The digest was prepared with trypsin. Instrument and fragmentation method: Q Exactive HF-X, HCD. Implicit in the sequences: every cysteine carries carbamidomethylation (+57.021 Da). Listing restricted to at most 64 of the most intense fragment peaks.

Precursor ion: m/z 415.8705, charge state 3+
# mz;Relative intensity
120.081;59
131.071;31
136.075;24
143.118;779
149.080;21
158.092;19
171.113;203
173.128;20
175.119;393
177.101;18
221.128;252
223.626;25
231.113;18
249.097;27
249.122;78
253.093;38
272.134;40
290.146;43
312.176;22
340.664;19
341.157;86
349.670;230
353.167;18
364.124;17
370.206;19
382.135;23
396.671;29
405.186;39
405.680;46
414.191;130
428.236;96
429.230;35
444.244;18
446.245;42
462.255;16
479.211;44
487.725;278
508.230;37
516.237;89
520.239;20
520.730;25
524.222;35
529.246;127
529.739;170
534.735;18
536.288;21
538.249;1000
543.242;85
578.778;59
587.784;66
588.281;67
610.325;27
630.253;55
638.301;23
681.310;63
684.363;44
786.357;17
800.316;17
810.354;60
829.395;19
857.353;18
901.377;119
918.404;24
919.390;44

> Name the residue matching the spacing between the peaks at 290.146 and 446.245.
Subtraction gives 156.099, which matches the residue mass of arginine (R) (156.101).

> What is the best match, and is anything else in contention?
AVTFEHDRDR, probability 0.99

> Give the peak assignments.
120.081 → imm. F
143.118 → a2
158.092 → y1-NH3
171.113 → b2
175.119 → y1
221.128 → int TF-CO
223.626 → y3 2+
231.113 → int TF-H2O
249.122 → int TF
253.093 → int HD
272.134 → y2-H2O
290.146 → y2
340.664 → y5-H2O 2+
341.157 → y5-NH3 2+
349.670 → y5 2+
364.124 → int EHD-H2O
382.135 → int EHD
405.186 → y6-H2O 2+
405.680 → y6-NH3 2+
414.191 → y6 2+
428.236 → y3-H2O
446.245 → y3
479.211 → y7-NH3 2+
487.725 → y7 2+
524.222 → int HDRD
529.246 → y8-H2O 2+
529.739 → y8-NH3 2+
538.249 → y8 2+
578.778 → y9-H2O 2+
587.784 → y9 2+
588.281 → y9 2+ isotope
681.310 → y5-NH3
810.354 → y6-NH3

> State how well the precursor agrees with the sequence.
The error is -0.1 ppm relative to the theoretical m/z of 415.8705.